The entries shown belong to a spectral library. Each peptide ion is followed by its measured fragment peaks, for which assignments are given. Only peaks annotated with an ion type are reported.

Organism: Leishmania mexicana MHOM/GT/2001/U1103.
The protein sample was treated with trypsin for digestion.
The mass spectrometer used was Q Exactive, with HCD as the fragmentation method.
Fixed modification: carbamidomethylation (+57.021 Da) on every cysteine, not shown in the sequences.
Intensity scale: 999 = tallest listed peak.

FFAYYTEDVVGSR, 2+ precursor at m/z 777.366
219.1130   79 [internal FA]
267.1489   999 [a2]
295.1441   879 [b2]
319.1719   126 [y3]
346.1241   92 [internal TED]
366.1812   345 [b3]
401.2104   90 [y4-NH3]
418.2407   148 [y4]
517.3102   479 [y5]
632.3346   254 [y6]
761.3771   226 [y7]
862.4261   659 [y8]
1025.4894   762 [y9]
1188.5532   463 [y10]
1259.5889   618 [y11]
Assignment confidence: confident, 99%

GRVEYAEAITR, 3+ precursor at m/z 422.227
197.1029   195 [b2-NH3]
259.1393   327 [y2-NH3]
276.1667   576 [y2]
389.2508   436 [y3]
414.2490   266 [a4]
442.2394   999 [b4]
460.2883   757 [y4]
577.3099   410 [a5]
589.3306   544 [y5]
605.3029   640 [b5]
648.3487   440 [a6]
676.3388   371 [b6]
777.3860   242 [a7]
805.3850   265 [b7]
Assignment confidence: confident, 99%

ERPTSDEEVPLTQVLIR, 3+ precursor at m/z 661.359
183.1492   251 [internal PL-CO]
211.1438   123 [internal PL]
230.1130   67 [internal TQ]
269.1244   121 [b2-NH3]
271.1763   34 [y2-NH3]
286.1512   101 [b2]
288.2028   49 [y2]
294.1809   35 [internal PLT-H2O]
312.1913   51 [internal PLT]
329.1819   64 [internal TQV]
401.1687   44 [internal PTSD]
401.2864   84 [y3]
440.2510   72 [internal PLTQ]
442.2653   36 [internal LTQV]
461.2971   45 [y8-H2O 2+]
470.3030   43 [y8 2+]
500.3553   116 [y4]
539.3180   72 [internal PLTQV]
628.4135   153 [y5]
652.4046   42 [internal PLTQVL]
668.3005   55 [b6-H2O]
686.3105   355 [b6]
729.4615   534 [y6]
787.3566   90 [a7]
797.3391   37 [b7-H2O]
815.3525   371 [b7]
842.5455   252 [y7]
916.4003   397 [a8]
921.5903   44 [y8-H2O]
922.5802   45 [y8-NH3]
926.3853   88 [b8-H2O]
939.5981   999 [y8]
944.3947   911 [b8]
1015.4692   216 [a9]
1043.4619   159 [b9]
Assignment confidence: confident, 99%